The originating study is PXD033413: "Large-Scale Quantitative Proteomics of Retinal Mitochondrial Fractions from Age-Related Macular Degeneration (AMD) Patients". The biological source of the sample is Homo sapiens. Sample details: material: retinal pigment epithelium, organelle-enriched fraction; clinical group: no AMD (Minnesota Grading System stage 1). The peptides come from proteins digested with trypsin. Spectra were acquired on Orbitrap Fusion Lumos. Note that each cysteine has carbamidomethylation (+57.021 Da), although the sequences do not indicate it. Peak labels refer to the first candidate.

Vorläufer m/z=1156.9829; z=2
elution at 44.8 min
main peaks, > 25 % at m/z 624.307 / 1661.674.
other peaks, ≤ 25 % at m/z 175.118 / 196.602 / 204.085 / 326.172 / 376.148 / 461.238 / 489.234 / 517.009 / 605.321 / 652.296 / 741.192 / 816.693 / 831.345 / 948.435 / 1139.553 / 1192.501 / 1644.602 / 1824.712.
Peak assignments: 948.435 (y7); 1192.501 (y9); 1661.674 (y13); 831.345 (y13++); 1824.712 (y14); 376.148 (b3); 489.234 (b4); 652.296 (b5); 461.238 (a4); 326.172 (internal PDL)
Peptide candidates:
1. YPDLYPQEDEDEEEEREK | strong
Mods: none | Chemical formula: C98H141N23O42 | Calculated monoisotopic mass: 2311.9604 Da | Backbone bonds with an ion: 5 of 17 | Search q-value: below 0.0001 | Neutral mass: 2311.951 Da | Order taken from the database: Y1-D3, P6-D9, E10-D11, E12-K18